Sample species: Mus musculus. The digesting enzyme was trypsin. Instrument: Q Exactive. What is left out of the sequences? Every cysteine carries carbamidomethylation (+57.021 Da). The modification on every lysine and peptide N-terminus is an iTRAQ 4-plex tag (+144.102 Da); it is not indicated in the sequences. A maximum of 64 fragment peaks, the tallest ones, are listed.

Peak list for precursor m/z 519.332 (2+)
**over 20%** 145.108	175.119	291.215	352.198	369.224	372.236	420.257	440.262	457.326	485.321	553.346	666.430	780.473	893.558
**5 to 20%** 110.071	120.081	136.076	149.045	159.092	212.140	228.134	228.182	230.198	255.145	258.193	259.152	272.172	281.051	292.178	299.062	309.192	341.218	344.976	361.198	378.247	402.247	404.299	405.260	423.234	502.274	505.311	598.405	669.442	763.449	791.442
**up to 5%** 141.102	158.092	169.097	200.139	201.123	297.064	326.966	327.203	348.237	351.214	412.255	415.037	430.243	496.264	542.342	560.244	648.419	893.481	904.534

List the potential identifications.
* INLIAPPR, probability 0.99

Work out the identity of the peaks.
141.102 is internal AP-CO, 145.108 is tag ion, 158.092 is y(1)-NH3, 169.097 is internal AP, 175.119 is y(1), 200.139 is internal NL-CO, 228.134 is internal NL, 230.198 is a(1), 255.145 is y(2)-NH3, 258.193 is b(1), 272.172 is y(2), 341.218 is internal NLI, 351.214 is y(3)-H2O, 352.198 is y(3)-NH3, 369.224 is y(3), 372.236 is b(2), 412.255 is internal NLIA, 423.234 is y(4)-NH3, 440.262 is y(4), 457.326 is a(3), 485.321 is b(3), 553.346 is y(5), 598.405 is b(4), 666.430 is y(6), 669.442 is b(5), 763.449 is y(7)-NH3, 780.473 is y(7)

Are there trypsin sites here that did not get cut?
None.

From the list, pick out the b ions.
b1, b2, b3, b4 and b5.

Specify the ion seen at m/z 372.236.
m/z 372.236 is due to b(2), that is, the first 2 residues (IN), charge 1+.

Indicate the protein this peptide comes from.
Eukaryotic translation initiation factor 2 subunit 1 (Eif2s1, Q6ZWX6), residues 227 to 234.